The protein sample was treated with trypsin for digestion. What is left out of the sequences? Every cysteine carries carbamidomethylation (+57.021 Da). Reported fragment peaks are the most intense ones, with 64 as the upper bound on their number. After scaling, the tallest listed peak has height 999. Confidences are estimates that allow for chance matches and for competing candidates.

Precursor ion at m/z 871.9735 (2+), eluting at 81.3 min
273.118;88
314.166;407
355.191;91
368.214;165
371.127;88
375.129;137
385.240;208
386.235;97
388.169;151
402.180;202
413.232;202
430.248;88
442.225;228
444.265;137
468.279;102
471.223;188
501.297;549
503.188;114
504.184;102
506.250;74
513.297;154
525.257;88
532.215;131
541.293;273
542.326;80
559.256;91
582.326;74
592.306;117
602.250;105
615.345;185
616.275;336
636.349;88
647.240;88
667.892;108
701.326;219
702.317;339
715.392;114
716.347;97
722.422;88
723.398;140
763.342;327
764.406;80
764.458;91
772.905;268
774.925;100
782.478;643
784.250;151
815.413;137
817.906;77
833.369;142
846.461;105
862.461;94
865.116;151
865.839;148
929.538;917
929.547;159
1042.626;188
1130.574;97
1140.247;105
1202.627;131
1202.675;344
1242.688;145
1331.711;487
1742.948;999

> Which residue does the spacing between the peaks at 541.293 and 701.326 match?
The gap amounts to 160.033; the matching residue is cysteine (C) with carbamidomethylation at residue mass 160.031.

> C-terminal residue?
K, that is, lysine.

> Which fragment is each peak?
501.297 is y5, 782.478 is y8, 929.547 is y9, 1042.626 is y10, 1202.675 is y11, 715.392 is y13²⁺, 772.905 is y14²⁺, 314.166 is b3, 413.232 is b4, 541.293 is b5, 701.326 is b6, 764.458 is y8-H2O, 513.297 is y10-NH3²⁺, 764.406 is y14-NH3²⁺, 385.240 is a4, 1742.948 is p, 402.180 is internal QCI, 442.225 is internal VDVQ, 503.188 is internal DVQC

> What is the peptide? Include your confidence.
VVDVQCIFPALGPLSK (confident)

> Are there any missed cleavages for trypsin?
Zero missed sites.